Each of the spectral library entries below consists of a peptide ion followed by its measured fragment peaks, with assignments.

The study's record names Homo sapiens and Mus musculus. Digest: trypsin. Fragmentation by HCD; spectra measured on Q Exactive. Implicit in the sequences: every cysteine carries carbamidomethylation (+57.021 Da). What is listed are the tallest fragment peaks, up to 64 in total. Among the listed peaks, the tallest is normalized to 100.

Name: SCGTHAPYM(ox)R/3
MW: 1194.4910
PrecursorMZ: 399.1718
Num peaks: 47
102.092 7
105.066 100
110.072 49 Imm-H
110.686 6
129.101 7
131.081 13
135.400 7
143.953 6
154.086 14
155.070 6
172.097 8
175.118 13 y1
178.054 51
180.888 16
182.114 6
190.555 7
192.997 9
199.073 48
205.227 6
209.103 15
210.026 8
212.611 8
218.220 7
220.075 11 a2
225.109 11
239.972 7
248.071 12 b2
259.640 16 y4-CH4SO++
260.114 10
291.639 16 y4++
296.135 32 GTH internal
299.164 11
304.097 10
322.919 7
363.685 12 y6-CH4SO++
367.172 10 GTHA internal
384.955 11
395.684 11 y6++
474.722 11 y8++
518.271 60 y4-CH4SO
522.738 11 y9-CH4SO++
554.733 8 y9++
582.268 46 y4
589.312 34 y5-CH4SO
653.312 10 y5
838.628 8
1141.827 9
Certainty: fairly confident, 95%

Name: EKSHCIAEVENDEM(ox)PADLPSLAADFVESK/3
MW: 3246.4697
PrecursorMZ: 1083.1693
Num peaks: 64
141.102 8
143.118 4
147.112 4 y1
169.097 7
185.092 6
201.124 5
225.098 14
234.146 11 y2
275.048 5
280.166 5 LPS-H2O internal
284.124 69 PAD internal
298.174 5 LPS internal
305.048 12
341.111 5 END-H2O internal
359.120 9 END internal
363.188 7 y3
369.213 19 PSLA internal
373.152 3
385.131 11 SHC internal
397.209 20 PADL internal
415.164 6
433.209 4 ADFV internal
458.186 3 VEND internal
462.255 5 y4
474.201 4 CIAE internal
498.214 11 SHCI internal
555.280 10 PSLAAD internal
569.248 15
582.302 5 y11++
595.270 4
609.326 15 y5
610.322 4
698.293 26 b12-NH3++
722.738 5
724.340 11 y6
769.365 5
795.388 19 y7
797.362 33
823.375 5
866.426 21 y8
926.406 18
930.452 5
979.503 7 y9
1040.450 20
1066.528 10 y10
1146.575 4 y11-NH3
1155.474 9
1156.459 6
1163.596 100 y11
1175.593 7
1276.702 10 y12
1277.667 6
1284.514 24
1391.693 9 y13
1393.681 4
1397.573 5
1398.532 3
1415.561 36
1541.765 3 y15-H2O
1559.805 25 y15
1699.679 4
1811.780 5
1812.766 8
1813.735 4
Certainty: confident, 98%